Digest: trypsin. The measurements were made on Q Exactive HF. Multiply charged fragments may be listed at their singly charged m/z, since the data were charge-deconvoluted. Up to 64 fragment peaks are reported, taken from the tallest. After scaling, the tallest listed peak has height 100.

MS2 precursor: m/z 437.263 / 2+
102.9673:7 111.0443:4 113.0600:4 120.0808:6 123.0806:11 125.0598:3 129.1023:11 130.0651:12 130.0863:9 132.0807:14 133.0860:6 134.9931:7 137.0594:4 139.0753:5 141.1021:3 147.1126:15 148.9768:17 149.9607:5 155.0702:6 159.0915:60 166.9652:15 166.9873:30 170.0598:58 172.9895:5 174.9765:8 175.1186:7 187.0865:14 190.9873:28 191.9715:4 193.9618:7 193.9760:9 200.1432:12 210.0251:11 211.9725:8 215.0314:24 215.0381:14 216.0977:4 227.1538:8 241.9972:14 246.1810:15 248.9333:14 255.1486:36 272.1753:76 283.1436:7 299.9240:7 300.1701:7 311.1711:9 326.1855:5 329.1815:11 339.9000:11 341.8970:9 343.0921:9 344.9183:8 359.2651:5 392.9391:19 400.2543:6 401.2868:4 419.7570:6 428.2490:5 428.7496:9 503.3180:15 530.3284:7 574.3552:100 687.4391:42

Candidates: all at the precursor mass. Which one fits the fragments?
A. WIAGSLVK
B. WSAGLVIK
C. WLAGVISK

Option A.

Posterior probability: 0.99
Matched peaks: y6 (574.36), a2 (272.18), imm W (159.09), y7 (687.44), y2 (246.18), y5 (503.32), y1 (147.11), y1-18 (129.10), internal-IAGS (329.18), y1-17 (130.09), precursor-17(2+) (428.75), b2 (300.17), y3 (359.27), internal-AGS (216.10)